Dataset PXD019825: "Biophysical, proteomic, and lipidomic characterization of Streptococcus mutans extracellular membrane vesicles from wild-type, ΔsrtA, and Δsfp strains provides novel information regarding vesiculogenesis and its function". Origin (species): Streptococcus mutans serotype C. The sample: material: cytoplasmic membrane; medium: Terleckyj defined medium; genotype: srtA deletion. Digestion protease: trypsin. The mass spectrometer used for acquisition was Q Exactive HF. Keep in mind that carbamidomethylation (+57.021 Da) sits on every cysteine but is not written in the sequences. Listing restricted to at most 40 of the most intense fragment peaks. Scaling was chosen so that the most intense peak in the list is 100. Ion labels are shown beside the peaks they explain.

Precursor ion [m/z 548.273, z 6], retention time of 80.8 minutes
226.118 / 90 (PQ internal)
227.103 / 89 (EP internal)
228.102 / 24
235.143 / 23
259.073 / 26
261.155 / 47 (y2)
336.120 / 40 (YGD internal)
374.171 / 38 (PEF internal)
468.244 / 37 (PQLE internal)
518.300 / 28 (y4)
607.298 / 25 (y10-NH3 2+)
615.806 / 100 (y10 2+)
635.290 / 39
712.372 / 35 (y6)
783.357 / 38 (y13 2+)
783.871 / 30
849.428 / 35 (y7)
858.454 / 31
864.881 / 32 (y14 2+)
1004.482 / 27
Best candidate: ALLGVYPQLEPEFVYGDYPHFHGHKENK
Confidence: strong
Modified residues: none; Matched intensity: 76%; Bonds covered: 7 of 27; From protein: CRISPR-associated endonuclease Cas9 (cas9, Q8DTE3); Protein's organism: Streptococcus mutans; Order taken from the database: A1-V14, G16-Y18, P19-F21, G23-H24, K25-E26, N27-K28